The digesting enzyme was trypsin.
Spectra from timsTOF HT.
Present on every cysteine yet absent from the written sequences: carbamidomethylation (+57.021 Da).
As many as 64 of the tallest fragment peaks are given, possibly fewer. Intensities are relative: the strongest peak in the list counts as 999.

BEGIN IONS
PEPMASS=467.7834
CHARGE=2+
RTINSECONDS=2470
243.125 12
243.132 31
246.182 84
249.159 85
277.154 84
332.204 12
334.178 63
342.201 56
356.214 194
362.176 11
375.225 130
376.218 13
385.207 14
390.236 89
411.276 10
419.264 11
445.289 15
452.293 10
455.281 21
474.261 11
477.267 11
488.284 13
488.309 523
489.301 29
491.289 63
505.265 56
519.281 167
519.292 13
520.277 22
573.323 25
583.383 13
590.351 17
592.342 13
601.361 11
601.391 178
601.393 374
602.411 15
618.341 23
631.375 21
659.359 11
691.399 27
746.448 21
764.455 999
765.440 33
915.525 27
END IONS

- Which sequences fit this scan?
  GIYIIEVK (0.99)

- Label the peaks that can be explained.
  * 243.132 = IE internal
* 246.182 = y2
* 249.159 = IY-CO internal
* 277.154 = IY internal
* 334.178 = b3
* 342.201 = IEV internal
* 375.225 = y3
* 390.236 = IYI internal
* 488.309 = y4
* 519.281 = YIIE internal
* 583.383 = y5-H2O
* 601.393 = y5
* 746.448 = y6-H2O
* 764.455 = y6

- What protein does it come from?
  T9SS C-terminal target domain-containing protein (D1632_13500, A0A3M7L785), residues 689 to 696; the same sequence is also encoded elsewhere (other genes: 1).